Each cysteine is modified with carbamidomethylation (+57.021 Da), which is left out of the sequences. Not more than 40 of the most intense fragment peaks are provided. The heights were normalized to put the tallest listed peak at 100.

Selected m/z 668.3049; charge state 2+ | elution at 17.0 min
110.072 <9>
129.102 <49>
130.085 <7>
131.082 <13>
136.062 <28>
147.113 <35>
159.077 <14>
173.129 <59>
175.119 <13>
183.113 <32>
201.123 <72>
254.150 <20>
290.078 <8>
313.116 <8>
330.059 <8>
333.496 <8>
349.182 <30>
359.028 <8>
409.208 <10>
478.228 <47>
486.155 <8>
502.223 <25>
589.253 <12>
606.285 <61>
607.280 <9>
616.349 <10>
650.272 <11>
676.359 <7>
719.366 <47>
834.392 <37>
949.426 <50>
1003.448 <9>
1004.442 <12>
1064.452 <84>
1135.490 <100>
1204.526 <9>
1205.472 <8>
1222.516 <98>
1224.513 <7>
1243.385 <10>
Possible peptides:
#1 ISADDDLQESSR, 99%
Chemical formula: C52H86N16O25
Precursor mass error: +0.2 ppm
From protein: Negative elongation factor E (NELFE, P18615)
Protein's organism: Homo sapiens
Assigned peaks:
  1135.490 y(10)
  1222.516 y(11)
  1064.452 y(9)
  201.123 b(2)
  606.285 y(5)
  173.129 a(2)
  949.426 y(8)
  719.366 y(6)
  478.228 y(4)
  834.392 y(7)
  183.113 b(2)-H2O
  349.182 y(3)
  502.223 b(5)
  254.150 b(3)-H2O
  159.077 internal SA
  175.119 y(1)
  131.082 internal SA-CO
  589.253 y(5)-NH3
  1204.526 y(11)-H2O
  1205.472 y(11)-NH3

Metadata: Source species: Homo sapiens. Experimental condition: run type: fraction series; strain: Hep3B; material: cells; health: hepatocellular carcinoma; method: Q Exactive, data-dependent LC-MS/MS; fraction: fraction 13. MS2 fragmentation method: HCD.